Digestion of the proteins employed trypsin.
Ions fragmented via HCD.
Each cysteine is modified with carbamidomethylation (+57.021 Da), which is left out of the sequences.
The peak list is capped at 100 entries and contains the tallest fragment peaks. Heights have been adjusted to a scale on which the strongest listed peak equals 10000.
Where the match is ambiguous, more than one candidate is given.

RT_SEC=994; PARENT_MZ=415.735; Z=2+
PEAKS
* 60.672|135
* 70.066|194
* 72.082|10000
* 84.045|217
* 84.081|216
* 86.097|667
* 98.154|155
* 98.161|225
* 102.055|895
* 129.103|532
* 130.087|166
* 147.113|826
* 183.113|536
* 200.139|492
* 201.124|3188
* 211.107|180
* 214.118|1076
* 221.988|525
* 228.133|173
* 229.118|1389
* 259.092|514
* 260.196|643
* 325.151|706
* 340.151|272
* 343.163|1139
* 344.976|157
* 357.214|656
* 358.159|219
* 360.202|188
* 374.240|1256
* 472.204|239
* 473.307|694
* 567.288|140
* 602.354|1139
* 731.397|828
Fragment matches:
imm. V 72.082
a2 201.124
b2 229.118
y3 374.240
EVN internal 343.163
y5 602.354
VN internal 214.118
imm. E 102.055
y6 731.397
y1 147.113
EVN-H2O internal 325.151
y4 473.307
imm. L/I 86.097
y3-NH3 357.214
y2 260.196
y1-H2O 129.103
EE internal 259.092
NI-CO internal 200.139
b3-H2O 340.151
EEVN internal 472.204
b3 358.159
imm. E-H2O 84.045
imm. K-NH3 84.081
b2-H2O 211.107
NI internal 228.133
y1-NH3 130.087
Candidates: {"VEEVNIK": "99%"}
Chemical formula: C36H63N9O13 | Bonds covered: 6 of 6 | Protein: GTP pyrophosphokinase (relA, O54408) | Taxon: Bacillus subtilis